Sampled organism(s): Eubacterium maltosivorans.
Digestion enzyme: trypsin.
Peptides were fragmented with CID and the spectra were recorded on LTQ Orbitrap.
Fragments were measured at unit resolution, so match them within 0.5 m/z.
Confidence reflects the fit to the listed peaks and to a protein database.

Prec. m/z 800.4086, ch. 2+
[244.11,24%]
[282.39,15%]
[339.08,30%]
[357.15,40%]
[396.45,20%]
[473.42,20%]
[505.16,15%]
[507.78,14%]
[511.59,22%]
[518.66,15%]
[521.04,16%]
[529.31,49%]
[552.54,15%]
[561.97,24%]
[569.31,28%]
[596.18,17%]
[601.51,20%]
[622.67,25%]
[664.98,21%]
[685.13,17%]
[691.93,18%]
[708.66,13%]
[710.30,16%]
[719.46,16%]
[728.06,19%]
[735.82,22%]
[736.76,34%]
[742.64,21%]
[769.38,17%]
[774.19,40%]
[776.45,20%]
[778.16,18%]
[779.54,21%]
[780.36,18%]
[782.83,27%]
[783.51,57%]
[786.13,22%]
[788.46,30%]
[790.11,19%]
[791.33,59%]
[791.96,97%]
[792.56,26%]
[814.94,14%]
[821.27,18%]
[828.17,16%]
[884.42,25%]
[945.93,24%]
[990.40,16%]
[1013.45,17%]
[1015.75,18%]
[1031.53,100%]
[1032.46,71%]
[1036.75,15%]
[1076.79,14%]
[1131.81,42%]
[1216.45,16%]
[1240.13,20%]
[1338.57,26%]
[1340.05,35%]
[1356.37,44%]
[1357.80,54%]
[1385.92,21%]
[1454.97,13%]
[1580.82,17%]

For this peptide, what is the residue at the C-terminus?
K, lysine.

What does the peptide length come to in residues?
The peptide is 13 residues long.

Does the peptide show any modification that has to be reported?
No modifications to list.

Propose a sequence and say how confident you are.
ELNLVSWNDREPK
Probability: 0.99
Alternative assignments: n/a

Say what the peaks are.
244.11 is y2, 339.08 is b3-18, 357.15 is b3, 529.31 is y4, 569.31 is b5, 735.82 is y12^2, 791.33 is parent-18^2, 1013.45 is y8-18, 1031.53 is y8, 1032.46 is y8 isotope, 1338.57 is b11-18, 1357.80 is y11

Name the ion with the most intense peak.
The signal at m/z 1031.53 corresponds to y8, namely the last 8 residues (SWNDREPK), charge 1+.

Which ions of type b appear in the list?
b3 and b5.